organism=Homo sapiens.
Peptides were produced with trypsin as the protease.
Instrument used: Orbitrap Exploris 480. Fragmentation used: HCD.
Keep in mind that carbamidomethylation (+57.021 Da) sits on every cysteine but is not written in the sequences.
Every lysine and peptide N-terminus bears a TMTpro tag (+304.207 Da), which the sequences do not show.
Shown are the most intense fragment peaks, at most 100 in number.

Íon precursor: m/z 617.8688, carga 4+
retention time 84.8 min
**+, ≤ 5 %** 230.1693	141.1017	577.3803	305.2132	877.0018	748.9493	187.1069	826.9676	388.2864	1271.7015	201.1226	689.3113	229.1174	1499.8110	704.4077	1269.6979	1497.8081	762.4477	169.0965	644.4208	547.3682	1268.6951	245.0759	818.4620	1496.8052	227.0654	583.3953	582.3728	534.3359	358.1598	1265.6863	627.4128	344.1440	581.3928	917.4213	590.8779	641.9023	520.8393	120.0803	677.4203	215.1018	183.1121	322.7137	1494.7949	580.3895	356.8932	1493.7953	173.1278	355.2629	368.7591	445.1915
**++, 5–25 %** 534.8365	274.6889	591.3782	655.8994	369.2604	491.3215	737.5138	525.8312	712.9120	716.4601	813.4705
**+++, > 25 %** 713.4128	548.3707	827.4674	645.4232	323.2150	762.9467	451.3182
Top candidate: KPFSIEDVEVAPPK - confident
Modified residues: only the fixed ones
Chemical formula: C96[13C]21H189N19[15N]6O31
Monoisotopic mass: 2467.4508 Da
Intensity explained: 88%
Bond coverage: 12 of 13
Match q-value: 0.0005
From protein: All-trans-retinol dehydrogenase [NAD(+)] ADH1B (ADH1B, P00325)
Protein positions: 20-33
Species: Homo sapiens
Identified fragments: [(451.32, "y1"), (548.37, "y2"), (274.69, "y2²⁺"), (645.42, "y3"), (323.22, "y3²⁺"), (716.46, "y4"), (737.51, "b1"), (369.26, "b1²⁺"), (491.32, "b3²⁺"), (534.84, "b4²⁺"), (591.38, "b5²⁺"), (655.90, "b6²⁺"), (713.41, "b7²⁺"), (762.95, "b8²⁺"), (827.47, "b9²⁺"), (877.00, "b10²⁺"), (627.41, "y3-H2O"), (1269.70, "y9-H2O"), (525.83, "b4-H2O²⁺"), (582.37, "b5-H2O²⁺"), (704.41, "b7-H2O²⁺"), (818.46, "b9-H2O²⁺"), (141.10, "internal-AP-CO"), (169.10, "internal-AP"), (173.13, "internal-SI-CO"), (183.11, "internal-SI-H2O"), (187.11, "internal-DV-CO"), (201.12, "internal-SI"), (215.10, "internal-DV"), (227.07, "internal-ED-H2O"), (229.12, "internal-VE"), (245.08, "internal-ED"), (344.14, "internal-EDV"), (358.16, "internal-IED"), (445.19, "internal-SIED"), (689.31, "internal-PFSIED"), (120.08, "immonium F"), (305.21, "tag ion")]